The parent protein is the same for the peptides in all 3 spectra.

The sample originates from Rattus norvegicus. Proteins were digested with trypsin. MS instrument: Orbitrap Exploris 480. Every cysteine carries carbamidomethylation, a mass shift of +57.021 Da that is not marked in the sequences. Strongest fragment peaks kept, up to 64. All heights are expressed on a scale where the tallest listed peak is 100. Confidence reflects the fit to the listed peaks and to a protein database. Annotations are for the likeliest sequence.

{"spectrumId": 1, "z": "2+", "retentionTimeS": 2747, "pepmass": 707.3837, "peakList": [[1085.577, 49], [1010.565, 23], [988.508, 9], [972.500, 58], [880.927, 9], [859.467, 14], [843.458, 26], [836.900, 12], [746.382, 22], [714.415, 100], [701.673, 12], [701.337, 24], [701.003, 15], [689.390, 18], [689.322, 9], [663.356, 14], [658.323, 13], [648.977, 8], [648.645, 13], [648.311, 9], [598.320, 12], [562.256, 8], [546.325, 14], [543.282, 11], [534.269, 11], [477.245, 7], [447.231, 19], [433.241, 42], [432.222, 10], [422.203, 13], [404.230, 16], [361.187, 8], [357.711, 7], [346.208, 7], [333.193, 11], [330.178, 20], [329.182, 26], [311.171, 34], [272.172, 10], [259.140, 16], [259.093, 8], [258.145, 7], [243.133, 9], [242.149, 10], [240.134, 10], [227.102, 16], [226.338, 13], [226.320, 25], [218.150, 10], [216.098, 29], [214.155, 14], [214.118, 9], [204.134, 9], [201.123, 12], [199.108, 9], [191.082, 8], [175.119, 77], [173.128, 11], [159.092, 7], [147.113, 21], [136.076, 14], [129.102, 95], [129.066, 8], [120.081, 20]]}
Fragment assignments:
147.113: y1 +K
218.150: y2 +A
346.208: y3 +Q
433.241: y4 +S
546.325: y5 +I
714.415: y7 +PA
357.711: y7^2
843.458: y8 +E
972.500: y9 +E
1085.577: y10 +I
201.123: b2 +LS
329.182: b3 +Q
129.102: y1-18
598.320: y11-18^2
311.171: b3-18
173.128: a2
Potential peptides:
1) LSQIEEPAISQAK (confidence 99%)

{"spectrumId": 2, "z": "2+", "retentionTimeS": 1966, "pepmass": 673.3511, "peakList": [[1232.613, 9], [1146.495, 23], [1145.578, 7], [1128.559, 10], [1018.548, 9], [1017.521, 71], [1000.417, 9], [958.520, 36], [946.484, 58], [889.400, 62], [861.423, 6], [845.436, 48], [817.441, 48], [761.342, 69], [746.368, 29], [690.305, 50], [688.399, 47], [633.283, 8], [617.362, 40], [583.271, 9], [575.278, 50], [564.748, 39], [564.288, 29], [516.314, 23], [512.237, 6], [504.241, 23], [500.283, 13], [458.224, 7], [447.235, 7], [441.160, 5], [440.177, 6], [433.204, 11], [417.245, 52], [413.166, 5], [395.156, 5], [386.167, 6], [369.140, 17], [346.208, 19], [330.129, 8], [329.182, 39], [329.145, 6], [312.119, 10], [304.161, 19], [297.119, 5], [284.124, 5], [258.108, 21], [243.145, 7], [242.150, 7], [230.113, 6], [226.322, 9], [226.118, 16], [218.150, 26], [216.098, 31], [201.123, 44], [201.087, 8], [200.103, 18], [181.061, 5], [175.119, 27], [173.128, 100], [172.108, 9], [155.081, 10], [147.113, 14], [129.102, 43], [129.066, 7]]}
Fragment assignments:
147.113: y1 +K
218.150: y2 +A
346.208: y3 +Q
417.245: y4 +A
516.314: y5 +V
617.362: y6 +T
688.399: y7 +A
817.441: y8 +E
946.484: y9 +E
1017.521: y10 +A
1145.578: y11 +Q
1232.613: y12 +S
201.123: b2 +LS
329.182: b3 +Q
1128.559: b11
129.102: y1-18
564.288: y11-18^2
512.237: b5-17
173.128: a2
172.108: int(QA-28)
200.103: int(QA)
201.087: int(AE)
216.098: int(SQ)
312.119: int(AEE-18)
329.145: int(QAE)
330.129: int(AEE)
Potential peptides:
1) LSQAEEATVAQAK (confidence 99%)
Probable second peptide in the scan: SLQEQADAAEER (2+), giving y1 175.119, y2 304.161, y3 433.204, b4 458.224, y4 504.241, y5 575.278, y6 690.305, y7 761.342, y8 889.400, y10 1146.495

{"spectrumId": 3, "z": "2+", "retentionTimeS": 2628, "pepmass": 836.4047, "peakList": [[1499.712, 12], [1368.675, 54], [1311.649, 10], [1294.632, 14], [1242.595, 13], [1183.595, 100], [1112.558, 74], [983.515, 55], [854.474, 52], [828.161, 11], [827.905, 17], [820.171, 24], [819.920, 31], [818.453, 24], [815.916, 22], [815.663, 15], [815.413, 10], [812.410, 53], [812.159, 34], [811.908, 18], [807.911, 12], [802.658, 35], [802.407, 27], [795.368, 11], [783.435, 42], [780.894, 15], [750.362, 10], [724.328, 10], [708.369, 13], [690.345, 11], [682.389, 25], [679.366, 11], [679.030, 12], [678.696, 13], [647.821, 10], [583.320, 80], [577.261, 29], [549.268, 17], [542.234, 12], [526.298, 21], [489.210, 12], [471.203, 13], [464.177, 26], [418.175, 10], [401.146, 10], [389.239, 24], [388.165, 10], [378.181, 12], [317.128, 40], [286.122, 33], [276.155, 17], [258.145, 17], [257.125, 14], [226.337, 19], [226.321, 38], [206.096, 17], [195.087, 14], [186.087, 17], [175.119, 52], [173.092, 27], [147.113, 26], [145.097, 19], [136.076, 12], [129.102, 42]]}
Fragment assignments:
147.113: y1 +K
276.155: y2 +E
389.239: y3 +I
526.298: y4 +H
583.320: y5 +G
682.389: y6 +V
783.435: y7 +T
854.474: y8 +A
983.515: y9 +E
1112.558: y10 +E
1183.595: y11 +A
1311.649: y12 +Q
1368.675: y13 +G
1499.712: y14 +M
750.362: y14^2
173.092: b2 +AT
489.210: b5 +MGQ
129.102: y1-18
258.145: y2-18
1294.632: y12-17
647.821: y12-17^2
286.122: b3-18
471.203: b5-18
542.234: b6-18
145.097: a2
186.087: int(GQ)
195.087: int(GH)
257.125: int(GQA)
317.128: int(MGQ)
388.165: int(MGQA)
418.175: int(TMGQ)
Potential peptides:
1) ATMGQAEEATVGHIEK (confidence 99%)

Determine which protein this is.
A-kinase anchor protein 5 (Akap5, P24587).

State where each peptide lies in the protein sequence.
LSQAEEATVAQAK (350-362), LSQIEEPAISQAK (374-386), ATMGQAEEATVGHIEK (412-427).

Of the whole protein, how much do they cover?
42 of its 714 residues (6%).